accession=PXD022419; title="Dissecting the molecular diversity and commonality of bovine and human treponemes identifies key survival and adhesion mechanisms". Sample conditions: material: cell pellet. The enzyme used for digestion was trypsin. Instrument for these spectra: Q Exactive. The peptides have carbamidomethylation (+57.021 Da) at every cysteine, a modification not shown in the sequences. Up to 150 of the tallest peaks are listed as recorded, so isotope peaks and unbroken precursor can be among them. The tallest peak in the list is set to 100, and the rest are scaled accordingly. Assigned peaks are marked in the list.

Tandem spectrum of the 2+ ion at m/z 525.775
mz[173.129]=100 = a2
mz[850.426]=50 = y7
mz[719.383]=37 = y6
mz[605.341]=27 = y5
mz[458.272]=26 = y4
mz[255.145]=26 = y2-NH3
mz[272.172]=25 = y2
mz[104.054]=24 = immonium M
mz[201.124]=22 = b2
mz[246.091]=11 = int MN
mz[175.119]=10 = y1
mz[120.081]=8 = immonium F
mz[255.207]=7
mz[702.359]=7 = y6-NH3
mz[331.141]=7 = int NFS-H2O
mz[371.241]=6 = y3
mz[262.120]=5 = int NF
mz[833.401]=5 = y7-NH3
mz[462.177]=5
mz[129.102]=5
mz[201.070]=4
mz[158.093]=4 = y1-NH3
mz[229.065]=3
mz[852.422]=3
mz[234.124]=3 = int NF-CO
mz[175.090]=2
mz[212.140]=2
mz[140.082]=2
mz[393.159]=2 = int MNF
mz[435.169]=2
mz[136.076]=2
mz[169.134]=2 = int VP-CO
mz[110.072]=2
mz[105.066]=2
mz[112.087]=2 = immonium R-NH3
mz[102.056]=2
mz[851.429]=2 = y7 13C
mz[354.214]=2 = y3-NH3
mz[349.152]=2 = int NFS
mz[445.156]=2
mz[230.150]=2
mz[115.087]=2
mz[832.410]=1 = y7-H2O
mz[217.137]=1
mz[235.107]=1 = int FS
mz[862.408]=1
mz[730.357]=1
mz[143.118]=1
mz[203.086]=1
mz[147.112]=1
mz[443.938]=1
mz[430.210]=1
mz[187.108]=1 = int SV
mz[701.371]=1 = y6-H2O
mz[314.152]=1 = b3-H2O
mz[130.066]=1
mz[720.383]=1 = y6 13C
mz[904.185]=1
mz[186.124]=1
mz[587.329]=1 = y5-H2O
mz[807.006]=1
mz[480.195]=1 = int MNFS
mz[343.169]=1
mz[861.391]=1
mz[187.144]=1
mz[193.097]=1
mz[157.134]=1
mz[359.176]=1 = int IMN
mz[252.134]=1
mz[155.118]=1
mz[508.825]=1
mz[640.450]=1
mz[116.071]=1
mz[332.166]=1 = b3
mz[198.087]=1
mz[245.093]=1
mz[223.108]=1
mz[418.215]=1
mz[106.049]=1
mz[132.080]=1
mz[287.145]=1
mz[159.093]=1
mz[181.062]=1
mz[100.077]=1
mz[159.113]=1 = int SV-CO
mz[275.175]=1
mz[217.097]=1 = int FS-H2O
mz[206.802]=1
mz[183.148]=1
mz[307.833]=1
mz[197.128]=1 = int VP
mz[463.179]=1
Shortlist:
#1 SIMNFSVPR	high
Modified residues: none
Explained intensity: 85%
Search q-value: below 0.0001
Precursor neutral mass: 1049.535 Da